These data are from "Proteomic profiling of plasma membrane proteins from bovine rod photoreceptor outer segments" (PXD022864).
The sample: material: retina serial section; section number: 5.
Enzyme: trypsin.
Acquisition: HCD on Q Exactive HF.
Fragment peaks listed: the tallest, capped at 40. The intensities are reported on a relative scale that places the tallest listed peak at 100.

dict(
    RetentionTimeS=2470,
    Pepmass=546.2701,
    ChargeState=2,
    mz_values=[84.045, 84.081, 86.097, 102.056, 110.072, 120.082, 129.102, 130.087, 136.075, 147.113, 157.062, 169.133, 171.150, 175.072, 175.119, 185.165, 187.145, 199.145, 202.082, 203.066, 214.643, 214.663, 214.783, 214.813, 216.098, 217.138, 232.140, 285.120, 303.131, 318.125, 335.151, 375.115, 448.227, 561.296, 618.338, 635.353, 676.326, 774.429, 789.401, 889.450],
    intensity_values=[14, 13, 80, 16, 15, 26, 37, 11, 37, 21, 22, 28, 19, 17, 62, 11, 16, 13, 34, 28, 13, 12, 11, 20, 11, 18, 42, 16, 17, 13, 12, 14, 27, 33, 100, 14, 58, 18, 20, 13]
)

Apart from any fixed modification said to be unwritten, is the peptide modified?
Negative.

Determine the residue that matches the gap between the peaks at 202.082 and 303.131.
For a gap of 101.049, the match is threonine (T), with residue mass 101.048.

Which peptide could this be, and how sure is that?
SNTLDITDGR, very high, 99%

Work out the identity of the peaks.
imm. L/I at 86.097, y1 at 175.119, b2 at 202.082, y2 at 232.140, b3-H2O at 285.120, b3 at 303.131, y5 at 561.296, y6 at 676.326
Further peaks fit a co-eluting peptide: SDDGVAVIC[+57.0215]R [z=2] - b2 at 203.066, y2 at 335.151, b4 at 375.115, y5 at 618.338, y7 at 774.429, y8 at 889.450